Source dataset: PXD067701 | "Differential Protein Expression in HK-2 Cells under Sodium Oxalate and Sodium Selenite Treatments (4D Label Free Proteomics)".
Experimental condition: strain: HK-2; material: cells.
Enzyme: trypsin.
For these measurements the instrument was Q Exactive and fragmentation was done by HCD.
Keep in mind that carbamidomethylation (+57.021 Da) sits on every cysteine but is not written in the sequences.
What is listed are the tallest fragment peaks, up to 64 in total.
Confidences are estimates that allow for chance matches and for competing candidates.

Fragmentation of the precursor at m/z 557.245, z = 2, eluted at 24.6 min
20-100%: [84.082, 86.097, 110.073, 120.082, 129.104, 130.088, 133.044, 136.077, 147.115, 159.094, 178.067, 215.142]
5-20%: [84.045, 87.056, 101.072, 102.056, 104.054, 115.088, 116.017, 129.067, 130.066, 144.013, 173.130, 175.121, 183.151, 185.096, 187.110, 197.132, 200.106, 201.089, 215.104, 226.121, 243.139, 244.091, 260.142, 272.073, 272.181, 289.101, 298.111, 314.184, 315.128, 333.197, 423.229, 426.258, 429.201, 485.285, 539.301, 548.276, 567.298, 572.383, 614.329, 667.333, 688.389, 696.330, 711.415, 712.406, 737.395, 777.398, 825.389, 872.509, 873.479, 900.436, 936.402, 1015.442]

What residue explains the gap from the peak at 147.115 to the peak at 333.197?
A residue mass of 186.079, that of tryptophan (W), matches the observed gap of 186.082.

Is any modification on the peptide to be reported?
No, none to report.

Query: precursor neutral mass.
Neutral mass = 2 × (m/z − 1.00728) = 1112.475 Da.

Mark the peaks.
- 84.045: imm. E-H2O
- 84.082: imm. K-NH3
- 101.072: imm. Q
- 102.056: imm. E
- 120.082: imm. F
- 129.104: y1-H2O
- 130.088: y1-NH3
- 133.044: a1
- 147.115: y1
- 159.094: imm. W
- 272.073: b2-NH3
- 289.101: b2
- 333.197: y2
- 567.298: y4
- 825.389: y6

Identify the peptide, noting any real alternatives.
#1 CQEESFWK [98%]

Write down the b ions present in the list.
b2.

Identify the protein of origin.
OCIA domain-containing protein 2 (OCIAD2, Q56VL3), residues 46 to 53.

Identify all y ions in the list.
y1, y2, y4 and y6.

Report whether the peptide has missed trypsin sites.
No, none.